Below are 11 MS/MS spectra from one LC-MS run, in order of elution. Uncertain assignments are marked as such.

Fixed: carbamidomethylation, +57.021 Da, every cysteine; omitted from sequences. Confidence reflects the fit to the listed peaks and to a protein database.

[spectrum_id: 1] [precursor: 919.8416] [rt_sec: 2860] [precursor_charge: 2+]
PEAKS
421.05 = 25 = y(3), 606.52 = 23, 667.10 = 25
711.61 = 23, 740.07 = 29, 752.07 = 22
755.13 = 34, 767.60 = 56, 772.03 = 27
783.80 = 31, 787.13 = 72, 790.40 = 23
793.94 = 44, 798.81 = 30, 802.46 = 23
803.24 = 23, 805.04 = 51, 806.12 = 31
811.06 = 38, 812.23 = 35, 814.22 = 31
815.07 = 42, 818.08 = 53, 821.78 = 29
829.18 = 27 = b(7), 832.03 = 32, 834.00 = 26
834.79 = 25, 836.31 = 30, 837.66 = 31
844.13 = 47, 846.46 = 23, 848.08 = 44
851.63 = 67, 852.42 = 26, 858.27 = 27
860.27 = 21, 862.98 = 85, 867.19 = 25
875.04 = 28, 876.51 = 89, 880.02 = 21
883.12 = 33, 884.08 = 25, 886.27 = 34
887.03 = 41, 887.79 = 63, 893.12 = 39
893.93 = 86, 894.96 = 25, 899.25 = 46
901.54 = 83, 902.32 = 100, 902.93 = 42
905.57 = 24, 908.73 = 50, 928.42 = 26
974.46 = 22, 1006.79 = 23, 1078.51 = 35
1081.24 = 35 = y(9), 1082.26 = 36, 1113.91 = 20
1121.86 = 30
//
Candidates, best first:
1. CYESAFANGCEECNK, probability 0.40
Precursor neutral mass: 1837.669 Da

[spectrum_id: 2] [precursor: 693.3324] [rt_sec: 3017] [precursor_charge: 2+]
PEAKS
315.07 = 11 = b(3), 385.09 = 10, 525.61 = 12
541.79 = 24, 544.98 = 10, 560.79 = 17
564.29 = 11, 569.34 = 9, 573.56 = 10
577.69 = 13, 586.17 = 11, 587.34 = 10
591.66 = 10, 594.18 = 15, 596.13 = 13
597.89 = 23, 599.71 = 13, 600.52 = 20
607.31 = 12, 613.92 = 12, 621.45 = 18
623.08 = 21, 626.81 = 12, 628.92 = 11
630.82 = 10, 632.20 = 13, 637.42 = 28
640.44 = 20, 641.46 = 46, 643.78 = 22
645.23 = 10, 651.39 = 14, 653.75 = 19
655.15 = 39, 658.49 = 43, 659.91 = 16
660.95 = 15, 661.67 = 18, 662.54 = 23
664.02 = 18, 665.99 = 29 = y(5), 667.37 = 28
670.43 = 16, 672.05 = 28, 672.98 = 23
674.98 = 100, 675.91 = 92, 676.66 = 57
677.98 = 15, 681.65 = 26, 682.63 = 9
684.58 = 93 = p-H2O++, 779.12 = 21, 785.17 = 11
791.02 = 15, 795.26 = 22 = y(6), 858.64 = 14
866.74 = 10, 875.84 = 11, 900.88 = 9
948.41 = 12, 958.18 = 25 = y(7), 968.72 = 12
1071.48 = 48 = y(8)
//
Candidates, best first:
1. NAELYEDFKEK, probability 0.40
Precursor neutral mass: 1384.650 Da

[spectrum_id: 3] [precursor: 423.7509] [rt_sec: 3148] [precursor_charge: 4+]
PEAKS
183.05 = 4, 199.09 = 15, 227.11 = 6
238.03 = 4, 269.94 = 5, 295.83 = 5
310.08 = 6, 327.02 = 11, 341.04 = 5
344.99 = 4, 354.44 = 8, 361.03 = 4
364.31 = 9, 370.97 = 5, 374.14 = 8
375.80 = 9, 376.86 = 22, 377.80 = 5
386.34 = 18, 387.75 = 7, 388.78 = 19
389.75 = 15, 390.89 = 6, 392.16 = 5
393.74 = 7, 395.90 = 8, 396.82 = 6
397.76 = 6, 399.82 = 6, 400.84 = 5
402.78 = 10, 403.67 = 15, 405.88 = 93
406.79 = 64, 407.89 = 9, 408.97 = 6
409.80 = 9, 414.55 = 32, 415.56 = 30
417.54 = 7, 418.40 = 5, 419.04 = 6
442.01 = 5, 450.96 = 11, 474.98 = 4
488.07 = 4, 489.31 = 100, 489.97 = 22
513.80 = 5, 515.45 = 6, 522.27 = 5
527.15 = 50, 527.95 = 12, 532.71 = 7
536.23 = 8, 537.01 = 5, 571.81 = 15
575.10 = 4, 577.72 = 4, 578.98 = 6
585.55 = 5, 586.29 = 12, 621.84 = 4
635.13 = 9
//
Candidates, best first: no peptide assigned
Precursor neutral mass: 1690.974 Da

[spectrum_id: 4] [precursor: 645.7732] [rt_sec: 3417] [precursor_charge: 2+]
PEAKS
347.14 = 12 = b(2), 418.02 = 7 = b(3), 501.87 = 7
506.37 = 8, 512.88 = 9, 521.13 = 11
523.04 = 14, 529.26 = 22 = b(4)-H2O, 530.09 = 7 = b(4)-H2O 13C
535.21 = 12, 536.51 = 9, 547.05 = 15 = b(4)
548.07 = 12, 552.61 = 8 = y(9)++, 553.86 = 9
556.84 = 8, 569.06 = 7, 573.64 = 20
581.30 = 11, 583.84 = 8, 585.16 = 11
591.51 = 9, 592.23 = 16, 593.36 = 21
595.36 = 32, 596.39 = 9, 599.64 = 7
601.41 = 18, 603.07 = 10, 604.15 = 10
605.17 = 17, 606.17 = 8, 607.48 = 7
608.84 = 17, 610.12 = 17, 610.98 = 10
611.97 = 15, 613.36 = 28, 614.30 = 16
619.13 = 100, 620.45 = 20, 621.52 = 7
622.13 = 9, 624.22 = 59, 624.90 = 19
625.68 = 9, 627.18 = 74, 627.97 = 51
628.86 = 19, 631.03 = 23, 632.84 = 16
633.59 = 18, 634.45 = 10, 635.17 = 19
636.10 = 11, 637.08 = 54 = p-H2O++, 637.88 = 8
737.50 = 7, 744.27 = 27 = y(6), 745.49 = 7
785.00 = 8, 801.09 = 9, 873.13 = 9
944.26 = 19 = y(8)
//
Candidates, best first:
1. WCAEPELDDR, probability 0.45
Precursor neutral mass: 1289.532 Da

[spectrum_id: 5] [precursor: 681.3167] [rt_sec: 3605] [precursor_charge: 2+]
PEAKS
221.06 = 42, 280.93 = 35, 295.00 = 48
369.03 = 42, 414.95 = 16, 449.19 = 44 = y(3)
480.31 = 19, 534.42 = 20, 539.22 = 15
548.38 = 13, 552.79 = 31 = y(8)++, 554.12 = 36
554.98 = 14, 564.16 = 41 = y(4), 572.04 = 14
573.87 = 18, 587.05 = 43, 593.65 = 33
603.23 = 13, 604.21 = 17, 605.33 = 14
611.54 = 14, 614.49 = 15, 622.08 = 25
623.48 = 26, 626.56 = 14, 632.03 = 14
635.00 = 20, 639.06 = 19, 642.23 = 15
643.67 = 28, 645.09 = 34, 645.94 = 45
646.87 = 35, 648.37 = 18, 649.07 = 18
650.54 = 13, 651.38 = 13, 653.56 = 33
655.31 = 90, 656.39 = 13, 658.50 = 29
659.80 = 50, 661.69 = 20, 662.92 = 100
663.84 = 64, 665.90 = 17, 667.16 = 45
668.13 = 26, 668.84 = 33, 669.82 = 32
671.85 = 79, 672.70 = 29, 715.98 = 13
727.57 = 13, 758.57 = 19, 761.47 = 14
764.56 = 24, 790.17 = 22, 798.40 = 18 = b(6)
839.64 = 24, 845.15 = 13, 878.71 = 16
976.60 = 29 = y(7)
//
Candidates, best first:
1. EQQWIIDNCR, probability 0.70
Precursor neutral mass: 1360.619 Da

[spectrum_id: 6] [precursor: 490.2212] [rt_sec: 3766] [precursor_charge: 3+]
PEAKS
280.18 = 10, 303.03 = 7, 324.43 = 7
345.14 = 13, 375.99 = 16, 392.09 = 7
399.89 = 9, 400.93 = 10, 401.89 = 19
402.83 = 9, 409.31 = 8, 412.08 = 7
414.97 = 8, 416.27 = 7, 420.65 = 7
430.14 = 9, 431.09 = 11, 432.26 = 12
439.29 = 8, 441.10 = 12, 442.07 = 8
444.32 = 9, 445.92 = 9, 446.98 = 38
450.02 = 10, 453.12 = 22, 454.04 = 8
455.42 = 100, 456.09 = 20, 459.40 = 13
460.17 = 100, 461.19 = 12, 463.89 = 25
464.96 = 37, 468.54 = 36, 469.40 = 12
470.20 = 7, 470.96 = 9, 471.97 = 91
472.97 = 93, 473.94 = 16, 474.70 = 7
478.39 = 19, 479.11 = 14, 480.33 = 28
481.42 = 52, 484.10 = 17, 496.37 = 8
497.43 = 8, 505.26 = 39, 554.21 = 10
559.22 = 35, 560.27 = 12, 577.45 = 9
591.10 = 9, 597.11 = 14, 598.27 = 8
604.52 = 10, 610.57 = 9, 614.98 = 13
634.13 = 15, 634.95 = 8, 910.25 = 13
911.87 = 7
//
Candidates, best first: no reliable match
Precursor neutral mass: 1467.642 Da

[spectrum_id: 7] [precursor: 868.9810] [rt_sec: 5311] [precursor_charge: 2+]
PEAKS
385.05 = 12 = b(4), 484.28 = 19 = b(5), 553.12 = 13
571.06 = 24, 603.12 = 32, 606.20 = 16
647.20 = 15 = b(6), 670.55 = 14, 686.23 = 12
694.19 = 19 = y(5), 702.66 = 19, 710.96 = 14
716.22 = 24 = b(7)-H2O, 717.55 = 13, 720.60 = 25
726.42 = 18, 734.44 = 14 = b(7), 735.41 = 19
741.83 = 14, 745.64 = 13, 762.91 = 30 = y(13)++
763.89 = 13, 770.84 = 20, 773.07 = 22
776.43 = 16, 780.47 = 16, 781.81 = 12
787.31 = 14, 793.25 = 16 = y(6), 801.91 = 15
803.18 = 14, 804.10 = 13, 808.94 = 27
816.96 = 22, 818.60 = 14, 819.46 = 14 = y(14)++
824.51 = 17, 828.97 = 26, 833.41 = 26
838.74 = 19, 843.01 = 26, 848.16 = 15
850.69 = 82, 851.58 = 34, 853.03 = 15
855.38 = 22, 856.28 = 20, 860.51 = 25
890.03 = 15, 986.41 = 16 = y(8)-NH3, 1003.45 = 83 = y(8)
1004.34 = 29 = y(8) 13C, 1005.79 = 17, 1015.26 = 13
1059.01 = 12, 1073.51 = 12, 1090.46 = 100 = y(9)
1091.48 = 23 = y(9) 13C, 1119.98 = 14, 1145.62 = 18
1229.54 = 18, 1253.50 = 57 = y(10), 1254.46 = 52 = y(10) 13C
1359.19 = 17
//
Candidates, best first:
1. VLTAVYSPLVQYVER, probability 0.98
Precursor mass error: -2.0 ppm
Share of listed intensity explained: 36%
Precursor neutral mass: 1735.947 Da

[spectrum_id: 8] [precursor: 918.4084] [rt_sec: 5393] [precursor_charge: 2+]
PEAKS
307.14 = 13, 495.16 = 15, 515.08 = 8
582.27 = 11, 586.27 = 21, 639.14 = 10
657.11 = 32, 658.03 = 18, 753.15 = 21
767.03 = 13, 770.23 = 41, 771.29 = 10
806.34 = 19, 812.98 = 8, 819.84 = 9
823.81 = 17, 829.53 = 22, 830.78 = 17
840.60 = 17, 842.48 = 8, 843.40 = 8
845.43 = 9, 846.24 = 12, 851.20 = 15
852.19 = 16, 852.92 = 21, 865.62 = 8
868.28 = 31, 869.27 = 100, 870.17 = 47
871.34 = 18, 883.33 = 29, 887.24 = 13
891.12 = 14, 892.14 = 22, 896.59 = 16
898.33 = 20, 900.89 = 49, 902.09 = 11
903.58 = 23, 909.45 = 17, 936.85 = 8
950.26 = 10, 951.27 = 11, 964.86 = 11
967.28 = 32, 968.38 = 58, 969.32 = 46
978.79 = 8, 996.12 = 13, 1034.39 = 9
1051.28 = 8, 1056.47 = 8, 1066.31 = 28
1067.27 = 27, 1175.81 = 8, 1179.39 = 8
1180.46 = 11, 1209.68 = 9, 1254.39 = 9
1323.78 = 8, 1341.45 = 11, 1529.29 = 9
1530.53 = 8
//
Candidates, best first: unknown
Precursor neutral mass: 1834.802 Da

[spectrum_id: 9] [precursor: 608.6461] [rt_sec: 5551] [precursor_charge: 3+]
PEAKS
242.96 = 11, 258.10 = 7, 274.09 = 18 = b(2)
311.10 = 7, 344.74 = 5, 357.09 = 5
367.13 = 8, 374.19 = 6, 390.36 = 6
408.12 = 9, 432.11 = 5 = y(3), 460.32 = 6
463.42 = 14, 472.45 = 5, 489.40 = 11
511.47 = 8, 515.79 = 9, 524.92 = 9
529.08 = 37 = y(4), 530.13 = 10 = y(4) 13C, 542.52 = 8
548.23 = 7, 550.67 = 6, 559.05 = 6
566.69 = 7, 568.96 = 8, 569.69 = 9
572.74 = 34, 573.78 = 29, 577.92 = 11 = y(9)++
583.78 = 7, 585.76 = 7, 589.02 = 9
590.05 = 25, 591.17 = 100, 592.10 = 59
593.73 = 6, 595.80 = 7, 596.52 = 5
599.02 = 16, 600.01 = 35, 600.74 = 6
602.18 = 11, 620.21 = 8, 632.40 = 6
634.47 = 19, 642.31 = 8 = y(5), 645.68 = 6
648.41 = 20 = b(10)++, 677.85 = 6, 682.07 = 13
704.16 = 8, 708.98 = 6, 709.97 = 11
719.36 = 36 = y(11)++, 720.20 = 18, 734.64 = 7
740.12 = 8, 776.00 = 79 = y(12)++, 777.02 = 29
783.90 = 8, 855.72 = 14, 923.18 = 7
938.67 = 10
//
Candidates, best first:
1. ICLPWHFDLLPEQR, probability 0.85
Precursor mass error: -1.3 ppm
Share of listed intensity explained: 24%
Precursor neutral mass: 1822.916 Da

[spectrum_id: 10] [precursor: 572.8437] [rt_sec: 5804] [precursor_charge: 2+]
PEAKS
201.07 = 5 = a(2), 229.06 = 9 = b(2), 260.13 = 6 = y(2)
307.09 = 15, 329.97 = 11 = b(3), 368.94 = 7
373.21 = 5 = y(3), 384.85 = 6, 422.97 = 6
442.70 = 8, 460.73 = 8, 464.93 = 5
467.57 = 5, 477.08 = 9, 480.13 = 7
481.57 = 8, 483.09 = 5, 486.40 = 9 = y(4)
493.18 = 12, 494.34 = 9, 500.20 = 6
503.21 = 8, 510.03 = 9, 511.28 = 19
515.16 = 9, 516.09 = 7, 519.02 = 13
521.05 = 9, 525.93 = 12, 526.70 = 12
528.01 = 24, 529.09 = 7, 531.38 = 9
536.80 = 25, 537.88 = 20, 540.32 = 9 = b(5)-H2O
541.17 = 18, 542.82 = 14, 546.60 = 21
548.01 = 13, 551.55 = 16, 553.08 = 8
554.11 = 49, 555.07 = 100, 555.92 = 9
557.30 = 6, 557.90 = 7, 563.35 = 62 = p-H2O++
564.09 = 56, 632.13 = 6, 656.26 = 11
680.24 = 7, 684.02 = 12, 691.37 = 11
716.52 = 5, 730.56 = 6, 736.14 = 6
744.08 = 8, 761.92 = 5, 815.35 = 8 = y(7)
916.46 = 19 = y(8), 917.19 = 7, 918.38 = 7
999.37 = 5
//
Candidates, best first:
1. DLTDLTILIK, probability 0.75
Precursor neutral mass: 1143.673 Da

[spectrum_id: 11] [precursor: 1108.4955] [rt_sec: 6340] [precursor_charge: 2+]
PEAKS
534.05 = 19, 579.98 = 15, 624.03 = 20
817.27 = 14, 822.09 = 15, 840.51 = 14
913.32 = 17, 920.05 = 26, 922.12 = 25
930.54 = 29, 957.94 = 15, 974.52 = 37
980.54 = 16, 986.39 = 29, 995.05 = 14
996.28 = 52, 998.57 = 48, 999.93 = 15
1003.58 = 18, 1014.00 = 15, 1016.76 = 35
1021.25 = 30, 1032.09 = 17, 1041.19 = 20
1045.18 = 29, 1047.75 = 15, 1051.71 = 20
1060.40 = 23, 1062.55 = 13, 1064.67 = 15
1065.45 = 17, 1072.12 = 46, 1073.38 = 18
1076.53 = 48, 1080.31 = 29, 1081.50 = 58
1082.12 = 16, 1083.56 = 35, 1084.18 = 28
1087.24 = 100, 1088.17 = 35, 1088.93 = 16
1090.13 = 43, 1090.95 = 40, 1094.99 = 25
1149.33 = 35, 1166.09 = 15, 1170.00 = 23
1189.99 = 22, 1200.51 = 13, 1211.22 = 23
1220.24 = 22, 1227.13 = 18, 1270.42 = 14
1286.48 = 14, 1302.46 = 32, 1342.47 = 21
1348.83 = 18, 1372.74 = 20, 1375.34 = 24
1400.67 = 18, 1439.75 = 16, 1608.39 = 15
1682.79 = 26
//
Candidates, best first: no confident match
Precursor neutral mass: 2214.976 Da

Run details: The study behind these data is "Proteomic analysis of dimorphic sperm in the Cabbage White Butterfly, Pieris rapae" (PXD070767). Sample source (organism): Pieris rapae rapae. Experimental condition: health: wild-caught adult male. Protease: trypsin. Acquisition: CID on Orbitrap Fusion Lumos. Fragments were measured at unit resolution, so match them within 0.5 m/z.